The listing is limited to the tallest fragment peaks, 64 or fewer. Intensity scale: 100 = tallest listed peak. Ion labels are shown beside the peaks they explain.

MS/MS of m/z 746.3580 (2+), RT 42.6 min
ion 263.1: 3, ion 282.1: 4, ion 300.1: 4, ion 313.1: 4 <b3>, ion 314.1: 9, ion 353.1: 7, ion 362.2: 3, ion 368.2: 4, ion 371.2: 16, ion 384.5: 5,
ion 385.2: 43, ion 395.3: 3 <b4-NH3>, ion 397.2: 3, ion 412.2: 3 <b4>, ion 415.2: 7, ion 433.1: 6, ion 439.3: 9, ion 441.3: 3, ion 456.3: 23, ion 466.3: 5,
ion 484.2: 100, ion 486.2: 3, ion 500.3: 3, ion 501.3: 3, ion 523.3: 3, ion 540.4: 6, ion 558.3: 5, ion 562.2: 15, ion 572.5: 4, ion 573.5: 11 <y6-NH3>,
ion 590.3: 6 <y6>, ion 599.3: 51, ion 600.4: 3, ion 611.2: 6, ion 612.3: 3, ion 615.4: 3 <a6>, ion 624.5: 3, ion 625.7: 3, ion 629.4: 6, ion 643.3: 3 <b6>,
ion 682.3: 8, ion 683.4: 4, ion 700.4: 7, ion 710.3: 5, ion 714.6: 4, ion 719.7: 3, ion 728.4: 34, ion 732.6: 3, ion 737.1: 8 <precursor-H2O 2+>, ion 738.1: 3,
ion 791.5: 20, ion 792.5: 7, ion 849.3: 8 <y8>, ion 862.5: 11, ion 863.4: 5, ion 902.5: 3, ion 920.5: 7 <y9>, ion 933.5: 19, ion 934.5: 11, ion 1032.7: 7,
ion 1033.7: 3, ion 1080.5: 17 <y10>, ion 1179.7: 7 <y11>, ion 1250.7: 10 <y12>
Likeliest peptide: LQAVC(cam)AVC(cam)GSSSSR(+10) (speculative)
Measured neutral mass: 1490.701 Da

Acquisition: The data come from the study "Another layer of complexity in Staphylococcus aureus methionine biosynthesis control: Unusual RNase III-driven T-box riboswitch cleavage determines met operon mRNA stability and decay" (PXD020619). The biological material was derived from Staphylococcus aureus subsp. aureus str. Newman. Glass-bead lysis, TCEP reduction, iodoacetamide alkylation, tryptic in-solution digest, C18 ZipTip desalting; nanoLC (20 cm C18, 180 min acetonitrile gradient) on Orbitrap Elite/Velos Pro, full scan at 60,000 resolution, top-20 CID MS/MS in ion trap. Cleavage enzyme: trypsin. Fragmented using CID. Fragment m/z values are accurate only to about 0.5.